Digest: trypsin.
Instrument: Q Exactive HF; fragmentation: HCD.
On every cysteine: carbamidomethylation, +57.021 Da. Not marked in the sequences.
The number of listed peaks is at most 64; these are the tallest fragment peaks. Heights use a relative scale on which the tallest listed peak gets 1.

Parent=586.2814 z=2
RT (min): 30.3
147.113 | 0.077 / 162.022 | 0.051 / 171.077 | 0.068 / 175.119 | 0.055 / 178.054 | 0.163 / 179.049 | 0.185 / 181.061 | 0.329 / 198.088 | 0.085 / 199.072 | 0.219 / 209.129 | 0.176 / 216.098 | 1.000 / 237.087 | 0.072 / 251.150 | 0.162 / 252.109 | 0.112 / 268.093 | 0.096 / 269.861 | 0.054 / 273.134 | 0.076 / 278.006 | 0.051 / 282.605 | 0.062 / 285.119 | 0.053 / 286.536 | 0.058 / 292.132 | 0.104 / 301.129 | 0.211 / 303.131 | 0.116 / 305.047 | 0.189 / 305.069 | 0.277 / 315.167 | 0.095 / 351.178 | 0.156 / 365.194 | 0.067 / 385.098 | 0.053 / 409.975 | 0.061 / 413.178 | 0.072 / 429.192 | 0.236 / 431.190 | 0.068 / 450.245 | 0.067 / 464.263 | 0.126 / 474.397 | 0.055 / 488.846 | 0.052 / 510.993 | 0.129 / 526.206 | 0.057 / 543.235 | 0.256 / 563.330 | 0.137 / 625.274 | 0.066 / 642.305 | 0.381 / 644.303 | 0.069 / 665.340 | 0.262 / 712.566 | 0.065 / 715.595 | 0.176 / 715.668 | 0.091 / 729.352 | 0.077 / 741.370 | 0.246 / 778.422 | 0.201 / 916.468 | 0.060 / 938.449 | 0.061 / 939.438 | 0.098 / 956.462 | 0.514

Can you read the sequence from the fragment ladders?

Precursor (2+) at m/z 586.2814: neutral mass 1170.548 Da.

y series from the C-terminal end, starting value H2O + H+ (19.018):
y1 179.049: +160.031 = C(+57.02)
y2 292.132: +113.083 = L/I
y3 429.192: +137.060 = H
y4 543.235: +114.043 = N
y5 642.305: +99.070 = V
y6 741.370: +99.065 = V
y8 956.462: +215.092 = a gap that fits N + T, or Q + S (order open)
Step from the last y ion to MH+: 215.09 = a gap that fits N + T, or Q + S (order open)

b ladder from the N-terminus, baseline proton = 1.007:
b2 216.098: +215.091 = a gap that fits N + T, or Q + S (order open)
b3 303.131: +87.033 = S
b4 431.190: +128.059 = Q

The steps fix <215.091>SQVVNHLC, where a mass stands for residues that they leave open. L = Leu or Ile.

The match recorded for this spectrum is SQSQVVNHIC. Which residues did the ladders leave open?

SQ accounts for the 215.091 gap (calc. 215.091).
Whole peptide: calculated 1170.545 Da, measured 1170.548.

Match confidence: near certain
Labelled peaks:
  179.049 y1
  292.132 y2
  429.192 y3
  543.235 y4
  642.305 y5
  741.370 y6
  956.462 y8
  216.098 b2
  303.131 b3
  431.190 b4
  526.206 y4-NH3
  625.274 y5-NH3
  938.449 y8-H2O
  939.438 y8-NH3
  198.088 b2-H2O
  199.072 b2-NH3
  285.119 b3-H2O
  413.178 b4-H2O
  251.150 HI internal
  252.109 NH internal
  315.167 SQV internal
  351.178 VNH internal
  365.194 NHI internal
  450.245 VVNH internal
  464.263 VNHI internal